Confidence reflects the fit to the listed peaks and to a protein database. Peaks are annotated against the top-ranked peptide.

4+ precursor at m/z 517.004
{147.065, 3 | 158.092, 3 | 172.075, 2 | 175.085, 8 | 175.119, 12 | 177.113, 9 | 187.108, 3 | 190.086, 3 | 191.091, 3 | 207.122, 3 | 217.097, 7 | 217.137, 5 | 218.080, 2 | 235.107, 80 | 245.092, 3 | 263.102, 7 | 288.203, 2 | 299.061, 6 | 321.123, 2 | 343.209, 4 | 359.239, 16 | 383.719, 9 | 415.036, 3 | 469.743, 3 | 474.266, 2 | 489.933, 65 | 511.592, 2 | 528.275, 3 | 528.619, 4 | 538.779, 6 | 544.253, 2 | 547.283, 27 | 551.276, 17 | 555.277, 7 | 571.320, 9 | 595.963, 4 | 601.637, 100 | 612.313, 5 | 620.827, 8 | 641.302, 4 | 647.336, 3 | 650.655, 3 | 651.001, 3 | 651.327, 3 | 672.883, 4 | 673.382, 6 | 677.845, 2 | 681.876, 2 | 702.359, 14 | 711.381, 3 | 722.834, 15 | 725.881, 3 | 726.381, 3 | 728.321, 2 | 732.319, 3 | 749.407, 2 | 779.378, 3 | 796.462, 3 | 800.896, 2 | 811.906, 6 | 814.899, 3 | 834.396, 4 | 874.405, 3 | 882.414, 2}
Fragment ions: [(175.119, "y1"), (359.239, "y3"), (474.266, "y4"), (571.320, "y5"), (702.359, "y6"), (874.405, "y8"), (620.827, "y11++"), (489.933, "y13+++"), (528.275, "y14+++"), (547.283, "y15+++"), (601.637, "y16+++"), (650.655, "y17+++"), (263.102, "b2"), (158.092, "y1-NH3"), (612.313, "y11-NH3++"), (725.881, "y13-NH3++"), (811.906, "y15-NH3++"), (245.092, "b2-H2O"), (235.107, "a2"), (726.381, "y13-NH3++ 13C")]
Leading candidate: DFYGDARPIRGDMPDLAR
Posterior probability: 99%
Other candidates: none found
Calculated monoisotopic mass: 2063.9847 Da
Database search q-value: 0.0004
Taxon: Caulobacter vibrioides
Measured neutral mass: 2063.987 Da

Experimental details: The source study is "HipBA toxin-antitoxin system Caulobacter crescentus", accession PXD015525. The biological material was derived from Caulobacter vibrioides NA1000. Cells lysed by pressure disruption, TCA/acetone protein precipitation, Lys-C/trypsin digestion, SCX fractionation, Fe-IMAC phosphopeptide enrichment; nano-LC C18 reversed phase, Q Exactive data-dependent MS/MS, positive mode. Recorded for this sample: strain: NA1000; material: cells; genotype: wild type; time: exponential phase; medium: PYE; extract: SCX fraction, IMAC phosphopeptide enrichment. The peptides result from digestion with trypsin. Spectra were recorded on Q Exactive using HCD fragmentation.